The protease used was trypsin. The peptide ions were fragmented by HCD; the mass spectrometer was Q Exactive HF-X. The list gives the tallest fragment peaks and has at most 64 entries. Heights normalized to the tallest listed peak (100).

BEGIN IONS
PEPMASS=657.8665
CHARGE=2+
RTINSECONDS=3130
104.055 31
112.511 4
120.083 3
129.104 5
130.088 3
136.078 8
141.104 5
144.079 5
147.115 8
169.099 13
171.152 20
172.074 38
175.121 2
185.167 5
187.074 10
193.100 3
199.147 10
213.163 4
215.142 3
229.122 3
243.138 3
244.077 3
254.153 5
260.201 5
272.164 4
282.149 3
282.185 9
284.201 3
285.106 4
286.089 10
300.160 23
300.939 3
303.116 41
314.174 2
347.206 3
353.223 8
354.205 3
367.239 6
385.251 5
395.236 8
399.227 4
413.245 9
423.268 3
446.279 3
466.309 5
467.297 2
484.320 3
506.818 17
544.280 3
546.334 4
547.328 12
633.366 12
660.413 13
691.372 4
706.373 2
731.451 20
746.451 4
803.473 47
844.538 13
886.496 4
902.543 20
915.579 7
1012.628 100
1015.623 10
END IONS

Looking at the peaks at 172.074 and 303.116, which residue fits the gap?
They sit 131.042 apart, and that matches methionine (M) (residue mass 131.040).

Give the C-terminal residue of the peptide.
That is arginine (R).

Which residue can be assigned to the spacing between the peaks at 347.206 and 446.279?
Taking the difference yields 99.073, in agreement with valine (V), residue mass 99.068.

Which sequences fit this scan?
1) NGMPALAITVATR, 90%

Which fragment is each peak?
175.121 [y(1)]; 347.206 [y(3)]; 446.279 [y(4)]; 547.328 [y(5)]; 660.413 [y(6)]; 731.451 [y(7)]; 844.538 [y(8)]; 915.579 [y(9)]; 1012.628 [y(10)]; 506.818 [y(10) 2+]; 172.074 [b(2)]; 303.116 [b(3)]; 285.106 [b(3)-H2O]; 286.089 [b(3)-NH3]; 144.079 [a(2)]; 141.104 [int. PA-CO]; 169.099 [int. PA]; 215.142 [int. IT]; 254.153 [int. TVA-H2O]; 272.164 [int. TVA]; 282.185 [int. PAL]; 353.223 [int. PALA]; 385.251 [int. AITV]; 466.309 [int. PALAI]; 104.055 [Imm-M]
Another precursor seems to contribute: EGILVGISSGAAIK (2+), giving 147.115 [y(1)]; 187.074 [b(2)]; 260.201 [y(2)]; 300.160 [b(3)]; 413.245 [b(4)]; 546.334 [y(6)]; 633.366 [y(7)]; 746.451 [y(8)]; 803.473 [y(9)]; 902.543 [y(10)]; 1015.623 [y(11)]